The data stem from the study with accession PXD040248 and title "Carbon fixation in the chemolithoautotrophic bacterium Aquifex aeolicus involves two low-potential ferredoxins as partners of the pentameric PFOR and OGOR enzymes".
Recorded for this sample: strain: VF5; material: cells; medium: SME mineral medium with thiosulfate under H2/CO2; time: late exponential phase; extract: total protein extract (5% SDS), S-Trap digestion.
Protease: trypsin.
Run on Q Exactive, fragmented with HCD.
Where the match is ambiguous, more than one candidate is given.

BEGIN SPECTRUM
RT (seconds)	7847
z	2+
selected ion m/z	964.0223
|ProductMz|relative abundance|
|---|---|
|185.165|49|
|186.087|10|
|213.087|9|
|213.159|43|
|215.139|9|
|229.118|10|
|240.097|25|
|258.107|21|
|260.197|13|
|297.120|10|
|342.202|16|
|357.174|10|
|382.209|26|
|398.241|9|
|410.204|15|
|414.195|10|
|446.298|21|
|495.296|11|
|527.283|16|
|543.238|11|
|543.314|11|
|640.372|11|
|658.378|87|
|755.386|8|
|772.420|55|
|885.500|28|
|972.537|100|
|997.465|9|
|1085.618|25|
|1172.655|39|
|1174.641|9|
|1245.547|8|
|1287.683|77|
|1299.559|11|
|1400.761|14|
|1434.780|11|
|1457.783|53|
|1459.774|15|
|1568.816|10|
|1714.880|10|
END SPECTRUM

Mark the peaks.
185.17,a2
186.09,internal QG
213.09,internal PD
213.16,b2
229.12,internal VE
240.10,internal EQ-H2O
258.11,internal EQ
260.20,y2
342.20,b3
357.17,internal VEQ
446.30,y4
527.28,b5
543.31,y10(2+)
640.37,b6
658.38,y6
755.39,b7
772.42,y7
885.50,y8
972.54,y9
1085.62,y10
1172.66,y11
1287.68,y12
1400.76,y13
1457.78,y14
1568.82,y15-NH3
1714.88,y16

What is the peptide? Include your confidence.
1. LVEQGIDSISLNPDSVLK: 0.99